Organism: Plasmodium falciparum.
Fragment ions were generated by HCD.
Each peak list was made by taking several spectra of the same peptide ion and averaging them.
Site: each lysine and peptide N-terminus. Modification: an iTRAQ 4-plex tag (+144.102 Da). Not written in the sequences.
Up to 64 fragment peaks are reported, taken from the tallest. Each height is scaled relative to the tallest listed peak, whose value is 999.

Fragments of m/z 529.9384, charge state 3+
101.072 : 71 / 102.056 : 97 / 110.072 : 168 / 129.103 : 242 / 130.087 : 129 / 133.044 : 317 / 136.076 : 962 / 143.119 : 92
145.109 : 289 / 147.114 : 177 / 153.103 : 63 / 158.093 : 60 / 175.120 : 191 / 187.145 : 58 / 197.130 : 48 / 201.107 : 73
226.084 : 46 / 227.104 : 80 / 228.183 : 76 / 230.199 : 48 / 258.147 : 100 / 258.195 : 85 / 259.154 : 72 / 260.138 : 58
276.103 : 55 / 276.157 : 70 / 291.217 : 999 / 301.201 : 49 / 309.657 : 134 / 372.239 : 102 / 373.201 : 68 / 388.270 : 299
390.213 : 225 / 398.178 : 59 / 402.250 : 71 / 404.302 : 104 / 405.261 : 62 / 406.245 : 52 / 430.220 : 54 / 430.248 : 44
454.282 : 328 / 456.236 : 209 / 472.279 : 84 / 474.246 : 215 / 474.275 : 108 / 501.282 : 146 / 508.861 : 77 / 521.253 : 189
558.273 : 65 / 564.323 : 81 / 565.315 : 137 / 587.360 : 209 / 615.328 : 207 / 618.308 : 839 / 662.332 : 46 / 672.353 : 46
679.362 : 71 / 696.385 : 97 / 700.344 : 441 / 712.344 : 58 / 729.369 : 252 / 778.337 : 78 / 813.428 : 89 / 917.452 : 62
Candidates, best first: {"LNENNYNQYK": "firm, 99%"}
Molecular formula: C64[13C]6H106N18[15N]2O22 | Bond coverage: 8 of 9 | Order not shown by the fragments: N7-Q8
What each peak is: 291.217 = y1, 136.076 = immonium Y, 454.282 = y2, 145.109 = whole tag, 729.369 = b5, 615.328 = b4, 501.282 = b3, 565.315 = y3-NH3, 372.239 = b2, 696.385 = y4, 102.056 = immonium E, 258.195 = b1, 564.323 = y3-H2O, 679.362 = y4-NH3, 101.072 = immonium Q, 712.344 = b5-NH3, 230.199 = a1